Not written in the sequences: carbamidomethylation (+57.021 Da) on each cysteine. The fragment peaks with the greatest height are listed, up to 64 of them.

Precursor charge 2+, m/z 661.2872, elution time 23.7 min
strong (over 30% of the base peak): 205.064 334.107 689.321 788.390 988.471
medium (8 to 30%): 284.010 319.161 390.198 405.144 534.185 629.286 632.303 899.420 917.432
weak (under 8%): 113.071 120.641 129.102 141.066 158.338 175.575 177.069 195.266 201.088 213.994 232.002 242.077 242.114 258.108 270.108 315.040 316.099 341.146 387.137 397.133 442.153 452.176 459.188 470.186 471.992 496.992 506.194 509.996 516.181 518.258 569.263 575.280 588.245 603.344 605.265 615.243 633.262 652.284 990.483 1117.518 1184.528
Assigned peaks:
m/z 319.161: y3 +GDK
m/z 390.198: y4 +A
m/z 518.258: y6 +GA
m/z 575.280: y7 +G
m/z 632.303: y8 +G
m/z 689.321: y9 +G
m/z 788.390: y10 +V
m/z 917.432: y11 +E
m/z 988.471: y12 +A
m/z 1117.518: y13 +E
m/z 205.064: b2 +M(ox)G
m/z 334.107: b3 +E
m/z 405.144: b4 +A
m/z 534.185: b5 +E
m/z 129.102: y1-H2O
m/z 899.420: y11-H2O
m/z 141.066: b2-CH4SO
m/z 270.108: b3-CH4SO
m/z 316.099: b3-H2O
m/z 341.146: b4-CH4SO
m/z 387.137: b4-H2O
m/z 470.186: b5-CH4SO
m/z 516.181: b5-H2O
m/z 615.243: b6-H2O
m/z 177.069: a2
m/z 506.194: a5
m/z 629.286: p-CH4SO++
m/z 652.284: p-H2O++
m/z 201.088: internal EA
m/z 258.108: internal GEA
First choice: M(ox)GEAEVGGGGAAGDK
Estimated probability: 99%
Modified residues: oxidation on M1
Elemental formula: C51H84N16O23S
Explained intensity: 85%
Protein: MRG/MORF4L-binding protein (MRGBP, Q9NV56)
Position in protein: 1-15
Taxon: Homo sapiens
Observed mass: 1320.560 Da

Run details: The sample was obtained from Homo sapiens. Proteolytic enzyme: trypsin. Tandem mass spectra were obtained by HCD.